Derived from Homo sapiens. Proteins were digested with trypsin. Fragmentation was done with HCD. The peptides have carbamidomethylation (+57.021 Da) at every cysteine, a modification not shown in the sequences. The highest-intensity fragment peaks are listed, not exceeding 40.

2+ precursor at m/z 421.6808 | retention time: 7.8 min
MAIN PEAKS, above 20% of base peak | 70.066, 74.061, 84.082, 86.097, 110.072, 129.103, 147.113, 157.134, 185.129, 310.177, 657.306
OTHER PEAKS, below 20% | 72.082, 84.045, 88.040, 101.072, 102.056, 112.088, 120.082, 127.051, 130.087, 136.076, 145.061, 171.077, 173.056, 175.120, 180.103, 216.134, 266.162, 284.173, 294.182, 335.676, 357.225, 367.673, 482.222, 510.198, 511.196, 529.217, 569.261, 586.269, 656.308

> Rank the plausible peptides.
GDTSGDYK
Reliability: 0.99

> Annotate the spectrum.
ion	m/z
immonium T	74.061
immonium K-NH3	84.082
immonium D	88.040
y1-H2O	129.103
y1-NH3	130.087
immonium Y	136.076
a2	145.061
y1	147.113
b2	173.056
y2	310.177
y4	482.222
y5	569.261

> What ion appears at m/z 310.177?
Ion: y2. m/z: 310.177. Corresponds to the last 2 residues (YK), charge 1+.

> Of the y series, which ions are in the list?
y1, y2, y4 and y5.

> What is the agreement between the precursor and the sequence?
Calculated m/z 421.6800 implies an error of +2.0 ppm.

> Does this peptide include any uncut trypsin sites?
Missed cleavages: none.